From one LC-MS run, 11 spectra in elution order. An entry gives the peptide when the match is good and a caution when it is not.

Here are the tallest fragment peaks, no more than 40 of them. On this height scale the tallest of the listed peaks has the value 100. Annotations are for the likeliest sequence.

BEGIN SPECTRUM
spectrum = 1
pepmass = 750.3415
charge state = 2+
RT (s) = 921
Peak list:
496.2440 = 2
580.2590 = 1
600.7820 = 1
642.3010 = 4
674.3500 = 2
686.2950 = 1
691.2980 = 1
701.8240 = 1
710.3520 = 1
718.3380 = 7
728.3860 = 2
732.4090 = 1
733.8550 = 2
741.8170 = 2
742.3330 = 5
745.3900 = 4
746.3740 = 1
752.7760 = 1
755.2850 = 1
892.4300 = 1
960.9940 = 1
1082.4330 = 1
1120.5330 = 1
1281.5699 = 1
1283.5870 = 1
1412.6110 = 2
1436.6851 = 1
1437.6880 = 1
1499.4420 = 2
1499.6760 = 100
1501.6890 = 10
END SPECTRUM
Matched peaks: {"1499.68": "prec", "718.34": "prec-CH4SO²⁺", "745.39": "y6", "642.30": "y10²⁺", "741.82": "prec-NH3²⁺", "496.24": "y8²⁺", "674.35": "y5", "755.29": "b6", "1283.59": "y10", "892.43": "y7", "1120.53": "y9"}
Peptide call: SQ[Deamidated]YEVM[Oxidation]AEQNRK (more likely than not, 75%) or SQYEVM[Oxidation]AEQNRK via the M+1 peak (less likely, 10%)
A deamidated peptide is hard to tell from a heavier isotope of the unmodified one.
Species: Homo sapiens
Measured neutral mass: 1498.668 Da

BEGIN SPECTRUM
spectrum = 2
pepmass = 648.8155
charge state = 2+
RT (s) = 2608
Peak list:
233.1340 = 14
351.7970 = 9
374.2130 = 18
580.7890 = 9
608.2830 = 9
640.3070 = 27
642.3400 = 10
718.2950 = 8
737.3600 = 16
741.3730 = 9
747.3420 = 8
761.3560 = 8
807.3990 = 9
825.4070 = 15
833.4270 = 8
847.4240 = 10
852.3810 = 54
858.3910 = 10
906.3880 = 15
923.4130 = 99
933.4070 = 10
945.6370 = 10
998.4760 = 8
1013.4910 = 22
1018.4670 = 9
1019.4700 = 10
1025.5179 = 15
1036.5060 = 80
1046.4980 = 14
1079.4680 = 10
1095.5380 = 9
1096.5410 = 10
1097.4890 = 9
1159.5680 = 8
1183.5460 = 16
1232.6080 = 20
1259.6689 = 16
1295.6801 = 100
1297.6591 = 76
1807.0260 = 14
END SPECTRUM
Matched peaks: {"923.41": "y8", "1036.51": "y9", "852.38": "y7", "640.31": "prec-NH3²⁺", "374.21": "b3", "737.36": "y6", "906.39": "y8-NH3", "233.13": "a2", "1019.47": "y9-NH3"}
Peptide call: M[Oxidation]LLADQGQSW[Trp->Kynurenin]K (less likely, 35%) or anything else (more likely than not, 65%)
Measured neutral mass: 1295.616 Da

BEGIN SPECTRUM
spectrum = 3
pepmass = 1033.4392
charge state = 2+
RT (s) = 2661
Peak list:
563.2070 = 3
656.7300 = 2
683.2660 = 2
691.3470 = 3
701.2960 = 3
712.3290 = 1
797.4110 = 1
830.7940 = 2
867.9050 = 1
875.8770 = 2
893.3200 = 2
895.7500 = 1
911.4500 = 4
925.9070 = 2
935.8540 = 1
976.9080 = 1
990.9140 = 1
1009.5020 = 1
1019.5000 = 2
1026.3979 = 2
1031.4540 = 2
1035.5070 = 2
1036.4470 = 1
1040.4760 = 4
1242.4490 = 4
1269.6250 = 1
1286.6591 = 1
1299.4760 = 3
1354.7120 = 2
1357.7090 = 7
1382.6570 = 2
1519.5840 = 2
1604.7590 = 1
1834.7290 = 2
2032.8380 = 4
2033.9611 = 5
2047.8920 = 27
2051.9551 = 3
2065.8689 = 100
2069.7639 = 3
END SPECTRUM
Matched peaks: {"2065.87": "prec", "911.45": "y8", "1242.45": "b10", "1040.48": "y9", "563.21": "b4", "1026.40": "b8"}
Peptide call: SEW[Dioxidation]QSM[Oxidation]TQESFQESSVK (less likely, 35%) or anything else (more likely than not, 65%)
Measured neutral mass: 2064.864 Da

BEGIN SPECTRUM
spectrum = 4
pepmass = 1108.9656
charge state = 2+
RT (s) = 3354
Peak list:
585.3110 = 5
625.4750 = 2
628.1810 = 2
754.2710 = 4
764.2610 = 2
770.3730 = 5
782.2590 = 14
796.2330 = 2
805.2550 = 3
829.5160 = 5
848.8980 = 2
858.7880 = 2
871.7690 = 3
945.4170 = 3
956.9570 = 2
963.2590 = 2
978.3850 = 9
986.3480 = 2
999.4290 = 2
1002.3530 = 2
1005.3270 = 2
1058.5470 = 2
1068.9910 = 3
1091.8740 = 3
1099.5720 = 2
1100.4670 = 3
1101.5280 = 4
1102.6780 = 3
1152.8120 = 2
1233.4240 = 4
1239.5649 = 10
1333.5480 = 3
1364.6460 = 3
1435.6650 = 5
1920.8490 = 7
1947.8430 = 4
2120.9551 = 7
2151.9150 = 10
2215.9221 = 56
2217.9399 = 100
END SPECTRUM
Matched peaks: {"782.26": "b7", "1239.56": "y11", "978.39": "b9", "770.37": "y7", "1435.67": "y13", "754.27": "a7", "1100.47": "prec-NH3²⁺", "848.90": "y16²⁺", "764.26": "b7-H2O"}
Peptide call: M[Oxidation]EDEGGFPVPQEN[Deamidated]GQPESPR (about even, 55%) or anything else (about even, 45%)
Measured neutral mass: 2215.917 Da

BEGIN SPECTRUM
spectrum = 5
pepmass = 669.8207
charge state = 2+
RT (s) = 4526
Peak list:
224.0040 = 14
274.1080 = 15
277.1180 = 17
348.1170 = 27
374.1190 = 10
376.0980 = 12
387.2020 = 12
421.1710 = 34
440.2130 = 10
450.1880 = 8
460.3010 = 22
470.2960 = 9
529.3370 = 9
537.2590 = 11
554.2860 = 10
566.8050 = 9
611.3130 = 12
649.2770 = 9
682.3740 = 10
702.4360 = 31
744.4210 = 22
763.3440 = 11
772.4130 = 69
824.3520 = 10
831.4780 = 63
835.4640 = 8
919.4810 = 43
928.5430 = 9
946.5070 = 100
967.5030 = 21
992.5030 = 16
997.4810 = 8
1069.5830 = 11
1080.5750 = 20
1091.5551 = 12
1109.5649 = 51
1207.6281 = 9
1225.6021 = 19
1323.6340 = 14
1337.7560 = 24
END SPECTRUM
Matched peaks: {"946.51": "y8", "831.48": "y7", "1109.56": "y9", "702.44": "y6", "1091.56": "y9-H2O", "374.12": "int(DEE)"}
Peptide call: NN[Deamidated]YDEEIISLK (about even, 55%) or N[Deamidated]NYDEEIISLK (less likely, 20%) or anything else (less likely, 25%)
Positional isomers that this scan does not fully resolve.
Measured neutral mass: 1337.627 Da

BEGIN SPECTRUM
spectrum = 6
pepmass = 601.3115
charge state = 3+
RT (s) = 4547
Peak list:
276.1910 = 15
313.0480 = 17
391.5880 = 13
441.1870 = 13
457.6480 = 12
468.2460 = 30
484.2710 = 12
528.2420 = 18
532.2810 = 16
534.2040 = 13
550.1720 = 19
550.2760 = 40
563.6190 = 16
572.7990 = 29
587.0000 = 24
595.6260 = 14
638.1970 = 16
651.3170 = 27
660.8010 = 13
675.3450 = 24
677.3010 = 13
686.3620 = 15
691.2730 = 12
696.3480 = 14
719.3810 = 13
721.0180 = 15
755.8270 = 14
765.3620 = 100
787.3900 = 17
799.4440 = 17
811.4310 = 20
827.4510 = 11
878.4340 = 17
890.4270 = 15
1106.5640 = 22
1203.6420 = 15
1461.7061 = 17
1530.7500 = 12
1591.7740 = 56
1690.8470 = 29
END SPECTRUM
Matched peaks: {"765.36": "y6", "550.28": "y4", "651.32": "y5", "675.35": "y11²⁺", "1106.56": "y9", "811.43": "b7", "1461.71": "y12-NH3", "787.39": "y13-H2O²⁺", "878.43": "y7", "719.38": "b13²⁺"}
Peptide call: IPIEDKDLINTANW[Trp->Kynurenin]R (highly likely, 85%) or anything else (less likely, 15%)
Cleavages seen: 8 of 14
Species: Homo sapiens
Measured neutral mass: 1800.913 Da

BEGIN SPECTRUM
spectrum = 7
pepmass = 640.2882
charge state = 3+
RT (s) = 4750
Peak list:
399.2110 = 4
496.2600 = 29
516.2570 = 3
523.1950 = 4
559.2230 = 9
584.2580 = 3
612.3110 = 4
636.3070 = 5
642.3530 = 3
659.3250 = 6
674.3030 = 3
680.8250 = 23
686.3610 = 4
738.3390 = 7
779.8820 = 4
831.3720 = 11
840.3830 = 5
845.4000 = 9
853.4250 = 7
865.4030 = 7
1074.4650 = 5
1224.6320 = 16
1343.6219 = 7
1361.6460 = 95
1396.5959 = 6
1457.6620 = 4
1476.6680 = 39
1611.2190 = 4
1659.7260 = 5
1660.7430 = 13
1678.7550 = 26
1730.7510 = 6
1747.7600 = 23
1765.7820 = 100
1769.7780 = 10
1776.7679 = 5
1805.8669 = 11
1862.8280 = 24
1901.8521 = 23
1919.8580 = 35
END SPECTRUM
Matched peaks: {"496.26": "y4", "680.83": "y10²⁺", "831.37": "y12²⁺", "845.40": "y6", "559.22": "b5", "1343.62": "y10-NH3", "738.34": "y11²⁺", "1730.75": "y13-H2O", "659.33": "y5", "1074.47": "b9", "1457.66": "y11-H2O", "399.21": "y3"}
Peptide call: GP[Oxidation]SWDPFRDWYPHSR (about even, 55%) or GPSW[Oxidation]DPFRDWYPHSR (less likely, 20%) or anything else (less likely, 25%)
Positional isomers that this scan does not fully resolve.
Measured neutral mass: 1917.843 Da

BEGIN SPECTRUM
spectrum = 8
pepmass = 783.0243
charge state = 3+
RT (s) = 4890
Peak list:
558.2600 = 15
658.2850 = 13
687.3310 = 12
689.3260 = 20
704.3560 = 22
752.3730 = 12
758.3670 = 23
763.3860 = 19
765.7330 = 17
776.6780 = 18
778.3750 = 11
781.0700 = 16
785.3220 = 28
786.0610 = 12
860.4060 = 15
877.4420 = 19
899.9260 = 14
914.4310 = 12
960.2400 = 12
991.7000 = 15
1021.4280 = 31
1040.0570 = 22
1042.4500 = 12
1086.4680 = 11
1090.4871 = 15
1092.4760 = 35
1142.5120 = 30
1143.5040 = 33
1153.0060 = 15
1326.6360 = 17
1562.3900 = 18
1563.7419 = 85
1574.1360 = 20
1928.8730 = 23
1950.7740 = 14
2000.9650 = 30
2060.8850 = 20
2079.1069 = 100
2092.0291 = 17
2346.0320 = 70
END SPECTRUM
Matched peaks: {"1092.48": "y10", "1021.43": "y9", "1142.51": "b10", "704.36": "y6", "1326.64": "b12", "687.33": "y6-NH3", "914.43": "y16-H2O²⁺"}
Peptide call: DLTDGHFENILADN[Deamidated]SVNDQTK (about even, 50%) or anything else (about even, 50%)
Measured neutral mass: 2346.051 Da

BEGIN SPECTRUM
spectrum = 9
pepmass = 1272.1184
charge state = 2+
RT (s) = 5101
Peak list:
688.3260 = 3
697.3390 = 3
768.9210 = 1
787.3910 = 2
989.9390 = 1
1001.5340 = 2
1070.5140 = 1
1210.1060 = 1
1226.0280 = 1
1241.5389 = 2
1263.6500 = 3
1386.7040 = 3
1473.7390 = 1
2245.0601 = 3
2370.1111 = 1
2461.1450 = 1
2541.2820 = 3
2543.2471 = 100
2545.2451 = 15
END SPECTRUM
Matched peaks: {"2543.25": "prec", "688.33": "y6", "697.34": "b7", "787.39": "y7", "1001.53": "y9", "2370.11": "y23-NH3"}
Peptide call: GVDPTQVSSSLSPEGTLTVEAPM[Oxidation]PK (about even, 40%) or GVDPTQVSSSLSPEGTLTVEAP[Oxidation]MPK (less likely, 10%) or GVDPTQVSSSLSPEGTLTVEAPMP[Oxidation]K (less likely, 10%) or anything else (about even, 40%)
Positional isomers that this scan does not fully resolve.
Measured neutral mass: 2542.222 Da

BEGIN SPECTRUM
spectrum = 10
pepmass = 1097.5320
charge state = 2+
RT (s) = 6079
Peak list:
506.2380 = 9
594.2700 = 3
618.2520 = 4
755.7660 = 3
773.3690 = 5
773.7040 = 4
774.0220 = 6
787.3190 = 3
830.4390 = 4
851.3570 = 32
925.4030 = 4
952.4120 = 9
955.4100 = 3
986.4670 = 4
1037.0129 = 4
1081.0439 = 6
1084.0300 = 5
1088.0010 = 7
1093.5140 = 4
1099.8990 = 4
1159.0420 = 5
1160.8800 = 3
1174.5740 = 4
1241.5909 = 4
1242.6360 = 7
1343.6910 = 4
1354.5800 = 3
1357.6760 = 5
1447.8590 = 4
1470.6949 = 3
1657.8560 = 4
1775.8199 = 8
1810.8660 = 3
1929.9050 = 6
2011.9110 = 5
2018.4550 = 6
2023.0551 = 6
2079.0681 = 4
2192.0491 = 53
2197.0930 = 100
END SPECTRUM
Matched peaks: {"851.36": "y7", "952.41": "y8", "1242.64": "b12", "830.44": "b7", "1343.69": "b13"}
Peptide call: VLQFNEVGANAVTPM[Oxidation]TPENF (about even, 50%) or anything else (about even, 50%)
Measured neutral mass: 2193.049 Da

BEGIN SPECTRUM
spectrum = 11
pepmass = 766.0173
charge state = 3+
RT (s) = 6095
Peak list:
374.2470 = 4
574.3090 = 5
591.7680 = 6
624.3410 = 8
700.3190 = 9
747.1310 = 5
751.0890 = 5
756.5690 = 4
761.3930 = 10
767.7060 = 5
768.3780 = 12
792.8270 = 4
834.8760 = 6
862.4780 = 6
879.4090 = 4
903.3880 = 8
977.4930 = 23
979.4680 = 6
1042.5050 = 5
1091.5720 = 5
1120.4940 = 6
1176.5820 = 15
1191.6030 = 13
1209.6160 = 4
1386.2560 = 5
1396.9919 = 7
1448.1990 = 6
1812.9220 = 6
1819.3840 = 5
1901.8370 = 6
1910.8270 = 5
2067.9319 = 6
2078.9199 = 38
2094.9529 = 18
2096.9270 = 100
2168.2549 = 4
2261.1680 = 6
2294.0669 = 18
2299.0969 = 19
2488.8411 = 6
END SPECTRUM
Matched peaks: no assignments
Peptide call: no confident match
Measured neutral mass: 2295.030 Da

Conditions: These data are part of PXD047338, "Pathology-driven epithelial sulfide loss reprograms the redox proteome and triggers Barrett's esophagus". Sample source (organism): Homo sapiens. The study examines protein persulfidation and total proteome changes in esophageal epithelium across healthy squamous, reflux-exposed (GERD) and metaplastic (Barrett's esophagus) tissue from patients. Experimental models altering hydrogen sulfide levels are also used. Sample details: material: esophageal biopsy. Proteins were subjected to digestion with trypsin. Note that the instrument was timsTOF Pro 2.